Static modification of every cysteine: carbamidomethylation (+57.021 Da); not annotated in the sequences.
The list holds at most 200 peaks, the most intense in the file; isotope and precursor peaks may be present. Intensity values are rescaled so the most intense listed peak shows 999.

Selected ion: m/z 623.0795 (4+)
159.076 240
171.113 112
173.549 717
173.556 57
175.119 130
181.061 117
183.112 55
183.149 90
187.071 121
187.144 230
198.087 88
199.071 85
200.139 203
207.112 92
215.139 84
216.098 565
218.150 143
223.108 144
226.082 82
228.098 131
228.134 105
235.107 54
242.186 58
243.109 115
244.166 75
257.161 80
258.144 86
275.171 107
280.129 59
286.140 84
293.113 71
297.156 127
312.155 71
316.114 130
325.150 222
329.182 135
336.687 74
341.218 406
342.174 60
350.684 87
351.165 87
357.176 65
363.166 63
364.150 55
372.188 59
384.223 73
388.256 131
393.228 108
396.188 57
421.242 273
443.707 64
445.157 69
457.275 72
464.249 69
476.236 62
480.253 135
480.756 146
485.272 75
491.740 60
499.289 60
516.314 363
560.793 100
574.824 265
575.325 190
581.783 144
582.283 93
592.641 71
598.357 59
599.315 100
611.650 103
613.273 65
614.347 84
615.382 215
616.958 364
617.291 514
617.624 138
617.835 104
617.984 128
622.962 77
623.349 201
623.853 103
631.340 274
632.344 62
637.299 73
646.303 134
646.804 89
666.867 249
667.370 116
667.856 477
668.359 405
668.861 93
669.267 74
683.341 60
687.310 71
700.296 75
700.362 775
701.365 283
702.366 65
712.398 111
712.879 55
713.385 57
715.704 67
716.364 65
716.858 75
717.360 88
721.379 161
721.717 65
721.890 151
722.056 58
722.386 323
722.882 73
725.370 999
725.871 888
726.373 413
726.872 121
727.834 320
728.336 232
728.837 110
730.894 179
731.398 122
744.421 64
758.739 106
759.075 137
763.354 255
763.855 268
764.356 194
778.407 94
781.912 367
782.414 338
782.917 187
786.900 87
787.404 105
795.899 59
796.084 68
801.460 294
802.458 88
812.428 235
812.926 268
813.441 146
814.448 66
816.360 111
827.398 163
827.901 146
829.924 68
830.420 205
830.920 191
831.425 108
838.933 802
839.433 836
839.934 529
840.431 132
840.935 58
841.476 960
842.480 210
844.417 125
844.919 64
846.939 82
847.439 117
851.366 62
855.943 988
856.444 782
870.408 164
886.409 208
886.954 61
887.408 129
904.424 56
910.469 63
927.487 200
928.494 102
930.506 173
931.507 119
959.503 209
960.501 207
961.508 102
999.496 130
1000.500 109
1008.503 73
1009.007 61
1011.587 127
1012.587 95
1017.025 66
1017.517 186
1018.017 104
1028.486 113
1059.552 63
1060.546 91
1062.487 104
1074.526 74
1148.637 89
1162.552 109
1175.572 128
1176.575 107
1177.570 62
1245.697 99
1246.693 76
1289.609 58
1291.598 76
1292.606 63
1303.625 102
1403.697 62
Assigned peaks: y(2) (275.171); y(3) (388.256); y(6) (778.407); y(9)++ (560.793); y(11)++ (667.856); y(12)++ (725.370); y(13)++ (781.912); y(14)++ (838.933); y(17)++ (1017.025); y(19)+++ (758.739); b(2) (216.098); b(3) (329.182); b(4) (457.275); b(6) (700.362); b(6)++ (350.684); b(8) (927.487); b(8)++ (464.249); y(2)-H2O (257.161); y(2)-NH3 (258.144); y(4)-NH3 (485.272); y(12)-H2O++ (716.364); y(12)-NH3++ (716.858); y(14)-H2O++ (829.924); y(14)-NH3++ (830.420); y(15)-NH3++ (886.954); y(17)-NH3++ (1008.503); b(2)-H2O (198.087); b(2)-NH3 (199.071); b(3)-NH3 (312.155); b(6)-NH3 (683.341); b(6)-NH3++ (342.174); b(8)-NH3 (910.469); b(15)-H2O++ (847.439); INI internal (341.218); NEI internal (357.176); KNE internal (372.188); y(11)++ 13C (668.359); y(11)++ 13C2 (668.861); b(6) 13C (701.365); b(6) 13C2 (702.366); y(12)-NH3++ 13C (717.360); y(12)++ 13C (725.871); y(12)++ 13C2 (726.373); y(12)++ 13C3 (726.872); y(19)+++ 13C (759.075); y(13)++ 13C (782.414); y(13)++ 13C2 (782.917); y(14)-NH3++ 13C (830.920); y(14)-NH3++ 13C2 (831.425); y(14)++ 13C (839.433); y(14)++ 13C2 (839.934); y(14)++ 13C3 (840.431); b(8) 13C (928.494); y(17)-NH3++ 13C (1009.007)
Putative peptide: SQIKNEINIDTLARDEFNLQK
Chance of being right: 0.98
Modifications: none; Chemical formula: C107H177N31O37; Precursor mass error: -1.3 ppm; Explained intensity: 36%; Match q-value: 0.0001; From protein: ER membrane protein complex subunit 1 (Emc1, Q8C7X2); Organism: Mus musculus; Order taken from the database: S1-Q2, N5-E6, T11-L12, A13-D15, E16-N18, Q20-K21

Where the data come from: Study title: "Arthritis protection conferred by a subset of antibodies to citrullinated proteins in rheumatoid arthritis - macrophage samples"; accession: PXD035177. The sample derives from Mus musculus. Recorded for this sample: material: macrophage protein extract; treatment: LPS stimulation overnight; dose: 500 ng/ml LPS; extract: immunoprecipitation with biotinylated monoclonal antibody. The proteins underwent trypsin digestion. Data were collected with HCD fragmentation on Orbitrap Fusion Lumos.